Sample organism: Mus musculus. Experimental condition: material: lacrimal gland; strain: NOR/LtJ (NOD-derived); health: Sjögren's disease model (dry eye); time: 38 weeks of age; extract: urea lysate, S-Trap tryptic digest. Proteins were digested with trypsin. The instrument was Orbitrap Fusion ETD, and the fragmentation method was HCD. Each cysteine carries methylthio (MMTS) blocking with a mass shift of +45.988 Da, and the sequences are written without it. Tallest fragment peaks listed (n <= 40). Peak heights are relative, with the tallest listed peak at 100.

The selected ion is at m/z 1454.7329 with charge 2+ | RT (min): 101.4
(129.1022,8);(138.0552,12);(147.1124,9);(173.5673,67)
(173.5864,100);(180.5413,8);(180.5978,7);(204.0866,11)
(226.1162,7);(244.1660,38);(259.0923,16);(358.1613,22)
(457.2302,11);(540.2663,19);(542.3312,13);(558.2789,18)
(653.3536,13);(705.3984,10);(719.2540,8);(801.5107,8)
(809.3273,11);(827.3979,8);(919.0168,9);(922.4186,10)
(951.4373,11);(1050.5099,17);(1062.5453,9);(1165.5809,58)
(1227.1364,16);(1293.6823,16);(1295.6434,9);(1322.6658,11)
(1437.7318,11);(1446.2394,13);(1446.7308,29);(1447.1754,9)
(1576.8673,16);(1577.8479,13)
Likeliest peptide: EEVVTIDTWMQGLLKPTCLYGQLPK - 0.90
Elemental formula: C131H210N30O38S3 | Cleavages seen: 11 of 24 | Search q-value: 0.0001
Annotated peaks: 1165.5809 (y10), 244.1660 (y2), 1446.7308 (precursor-NH3++ M+1), 358.1613 (b3), 540.2663 (b5-H2O), 558.2789 (b5), 1050.5099 (y9-H2O), 259.0923 (b2), 1576.8673 (y14), 1293.6823 (y11), 653.3536 (b6-H2O), 1446.2394 (precursor-NH3++), 542.3312 (y5), 457.2302 (b4), 705.3984 (y6), 147.1124 (y1), 129.1022 (y1-H2O)